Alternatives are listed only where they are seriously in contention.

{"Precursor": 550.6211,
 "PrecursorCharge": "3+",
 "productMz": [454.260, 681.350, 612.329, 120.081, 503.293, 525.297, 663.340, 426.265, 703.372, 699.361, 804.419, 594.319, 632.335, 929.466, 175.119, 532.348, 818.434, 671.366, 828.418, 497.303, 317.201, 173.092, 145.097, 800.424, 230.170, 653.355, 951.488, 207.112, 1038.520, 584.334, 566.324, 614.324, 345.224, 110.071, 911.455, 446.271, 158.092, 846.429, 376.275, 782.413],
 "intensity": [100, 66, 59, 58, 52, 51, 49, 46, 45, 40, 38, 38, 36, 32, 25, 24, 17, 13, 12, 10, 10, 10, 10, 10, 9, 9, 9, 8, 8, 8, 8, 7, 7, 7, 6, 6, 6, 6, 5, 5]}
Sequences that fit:
1) [TMT6plex]-SHASSFTAEGTGIR, probability 99%
Mass error: +2.6 ppm; Intensity explained: 87%; Bond coverage: 12 of 13; Source protein: Calponin-homology (CH) domain-containing protein (NEMVEDRAFT_v1g240553, A7RTE6); Location: 359-372; Organism: Nematostella vectensis; Precursor neutral mass: 1648.841 Da; Residues the ladder does not order: G12-I13
Assigned peaks: y1 (175.12), y3 (345.22), y4 (446.27), y5 (503.29), y6 (632.34), y7 (703.37), y8 (804.42), y9 (951.49), y10 (1038.52), b1 (317.20), b2 (454.26), b3 (525.30), b4 (612.33), b5 (699.36), b6 (846.43), y1-NH3 (158.09), y6-H2O (614.32), b4-H2O (594.32), b5-H2O (681.35), b6-H2O (828.42), b7-H2O (929.47), a2 (426.27), a3 (497.30), a4 (584.33), a5 (671.37), a6 (818.43), internal-TA-CO (145.10), internal-TA (173.09), immonium H (110.07), immonium F (120.08), intact tag (230.17)

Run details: organism=Nematostella vectensis. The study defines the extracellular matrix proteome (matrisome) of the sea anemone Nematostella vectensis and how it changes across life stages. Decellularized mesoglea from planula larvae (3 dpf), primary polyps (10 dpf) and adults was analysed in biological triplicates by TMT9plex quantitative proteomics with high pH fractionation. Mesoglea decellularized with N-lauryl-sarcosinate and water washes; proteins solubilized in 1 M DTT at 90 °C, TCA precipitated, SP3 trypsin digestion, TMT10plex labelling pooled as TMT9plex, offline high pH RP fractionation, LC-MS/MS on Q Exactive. Recorded for this sample: material: decellularized mesoglea (extracellular matrix). The protease used was trypsin. These spectra were measured on Q Exactive.